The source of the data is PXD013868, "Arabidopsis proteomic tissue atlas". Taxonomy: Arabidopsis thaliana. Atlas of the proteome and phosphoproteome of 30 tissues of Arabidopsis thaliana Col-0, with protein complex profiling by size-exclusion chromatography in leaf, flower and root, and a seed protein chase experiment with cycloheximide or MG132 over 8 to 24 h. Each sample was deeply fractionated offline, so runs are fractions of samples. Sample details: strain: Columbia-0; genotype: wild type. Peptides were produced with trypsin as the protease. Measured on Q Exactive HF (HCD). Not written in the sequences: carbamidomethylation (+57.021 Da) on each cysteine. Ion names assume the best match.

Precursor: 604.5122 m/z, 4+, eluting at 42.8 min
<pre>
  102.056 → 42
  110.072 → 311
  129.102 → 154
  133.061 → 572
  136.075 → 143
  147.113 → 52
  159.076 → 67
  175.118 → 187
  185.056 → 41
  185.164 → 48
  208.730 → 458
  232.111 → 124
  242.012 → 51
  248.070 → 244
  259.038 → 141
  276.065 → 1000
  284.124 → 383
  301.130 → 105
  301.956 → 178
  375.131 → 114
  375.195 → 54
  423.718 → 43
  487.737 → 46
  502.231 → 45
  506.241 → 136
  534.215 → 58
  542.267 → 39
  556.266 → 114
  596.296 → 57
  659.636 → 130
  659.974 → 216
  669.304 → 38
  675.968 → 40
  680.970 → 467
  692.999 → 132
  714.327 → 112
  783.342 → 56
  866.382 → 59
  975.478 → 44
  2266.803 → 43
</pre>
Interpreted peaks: Imm-E at 102.056 | Imm-H at 110.072 | Imm-Y at 136.075 | y1+ at 175.118 | a2+ at 248.070 | b2+ at 276.065 | b3+ at 375.131 | y3+ at 375.195 | y4+ at 506.241 | y8++ at 534.215 | y5+ at 669.304 | y16+++ at 680.970 | y6+ at 783.342 | y7-CH4SO+ at 866.382
Putative IDs:
* DCVPPREEHVEHM(+15.99)NYMAER	good
Modified residues: oxidation on M13; Calculated mass: 2414.0202 Da; Precursor mass error: -0.2 ppm; Share of listed intensity explained: 46%; Bonds covered: 8 of 18; Observed mass: 2414.020 Da; Residues the ladder does not order: D1-C2, P4-E11, H12-M13, A17-E18